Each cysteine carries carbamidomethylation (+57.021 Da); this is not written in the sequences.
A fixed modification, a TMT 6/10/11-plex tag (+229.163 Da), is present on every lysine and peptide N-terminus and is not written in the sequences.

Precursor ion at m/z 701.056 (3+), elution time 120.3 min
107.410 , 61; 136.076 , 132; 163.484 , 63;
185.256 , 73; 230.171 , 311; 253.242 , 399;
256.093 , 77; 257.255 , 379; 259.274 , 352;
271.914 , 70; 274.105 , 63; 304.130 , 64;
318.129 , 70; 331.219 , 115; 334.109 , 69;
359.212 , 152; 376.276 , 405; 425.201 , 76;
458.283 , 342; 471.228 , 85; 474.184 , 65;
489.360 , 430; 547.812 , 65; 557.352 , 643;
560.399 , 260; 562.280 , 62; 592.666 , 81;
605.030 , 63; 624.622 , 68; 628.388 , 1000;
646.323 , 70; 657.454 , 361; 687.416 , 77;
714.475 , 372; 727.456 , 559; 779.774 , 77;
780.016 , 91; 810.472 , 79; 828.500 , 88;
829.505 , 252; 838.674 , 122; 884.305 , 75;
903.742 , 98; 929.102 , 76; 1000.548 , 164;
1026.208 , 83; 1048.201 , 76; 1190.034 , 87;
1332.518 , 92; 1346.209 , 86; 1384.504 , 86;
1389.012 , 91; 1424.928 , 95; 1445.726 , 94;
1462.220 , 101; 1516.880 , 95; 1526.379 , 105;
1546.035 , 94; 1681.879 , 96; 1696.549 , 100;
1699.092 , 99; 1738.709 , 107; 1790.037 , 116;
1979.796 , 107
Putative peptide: EVVAVTGDGTNDGPALK
Reliability: high
Elemental formula: C85[13C]8H155N21[15N]2O31
From protein: Calcium-transporting ATPase (MGAL_10B079547, A0A8B6CYD5)
Position in protein: 515-531
Taxon: Mytilus galloprovincialis
Neutral mass: 2100.146 Da
Order not shown by the fragments: G7-D8, G9-N11
Fragment assignments: 230.171 whole tag | 256.093 TGD-H2O internal | 274.105 TGD internal | 331.219 a1 | 359.212 b1 | 376.276 y1 | 458.283 b2 | 489.360 y2 | 557.352 b3 | 560.399 y3 | 628.388 b4 | 657.454 y4 | 714.475 y5 | 727.456 b5 | 828.500 b6 | 829.505 y6 | 1000.548 b8

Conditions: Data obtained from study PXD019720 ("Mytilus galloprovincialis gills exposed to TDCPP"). Organism(s): Mytilus galloprovincialis. Conditions of this sample: run type: fraction series; material: gills; mixed conditions: control, solvent control (acetone) and TDCPP 10 µg/L at 7 and 28 days; extract: high pH reversed-phase peptide fraction; fraction: fraction 3. Digestion protease: trypsin. Data acquired on LTQ Orbitrap Elite.